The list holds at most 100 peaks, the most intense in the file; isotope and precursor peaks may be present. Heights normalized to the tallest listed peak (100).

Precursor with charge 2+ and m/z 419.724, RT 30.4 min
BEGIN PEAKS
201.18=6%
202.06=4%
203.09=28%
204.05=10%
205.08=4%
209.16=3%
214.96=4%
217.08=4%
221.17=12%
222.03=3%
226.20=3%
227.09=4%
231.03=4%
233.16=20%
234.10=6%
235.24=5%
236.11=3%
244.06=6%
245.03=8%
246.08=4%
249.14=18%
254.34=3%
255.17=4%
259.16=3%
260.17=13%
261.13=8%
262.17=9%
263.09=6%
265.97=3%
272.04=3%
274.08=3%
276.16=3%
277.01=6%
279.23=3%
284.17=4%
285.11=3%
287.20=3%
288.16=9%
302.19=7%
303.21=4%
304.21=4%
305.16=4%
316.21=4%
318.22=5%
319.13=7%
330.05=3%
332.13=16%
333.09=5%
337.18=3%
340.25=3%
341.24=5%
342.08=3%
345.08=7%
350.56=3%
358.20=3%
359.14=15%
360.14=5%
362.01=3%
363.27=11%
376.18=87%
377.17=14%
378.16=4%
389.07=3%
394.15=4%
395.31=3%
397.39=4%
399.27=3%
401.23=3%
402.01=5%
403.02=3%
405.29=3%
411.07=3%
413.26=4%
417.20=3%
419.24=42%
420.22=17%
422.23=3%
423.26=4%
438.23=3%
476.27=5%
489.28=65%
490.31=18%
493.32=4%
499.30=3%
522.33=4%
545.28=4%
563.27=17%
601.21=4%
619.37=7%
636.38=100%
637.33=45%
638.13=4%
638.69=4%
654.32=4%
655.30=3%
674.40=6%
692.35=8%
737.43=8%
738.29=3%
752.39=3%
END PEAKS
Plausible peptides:
1. TTFIGGSR | 0.99
Mods: none | Chemical formula: C36H59N11O12 | Explained intensity: 48% | Backbone bonds with an ion: 6 of 7 | Observed mass: 837.433 Da | Order not shown by the fragments: S7-R8
Peak labels:
mz,ion
262.17,y2
319.13,y3
376.18,y4
489.28,y5
636.38,y6
737.43,y7
203.09,b2
358.20,y4-18
359.14,y4-17
332.13,b3-18
245.03,y2-17 or y5^2
360.14,y4-17 iso1
377.17,y4 iso1
490.31,y5 iso1
637.33,y6 iso1
738.29,y7 iso1

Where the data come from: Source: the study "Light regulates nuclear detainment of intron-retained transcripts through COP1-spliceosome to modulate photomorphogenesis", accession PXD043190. Species: Arabidopsis thaliana. The protein sample was treated with trypsin for digestion. Acquisition details: instrument Orbitrap Fusion, fragmentation HCD. MS2 resolution: low (0.5 m/z tolerance).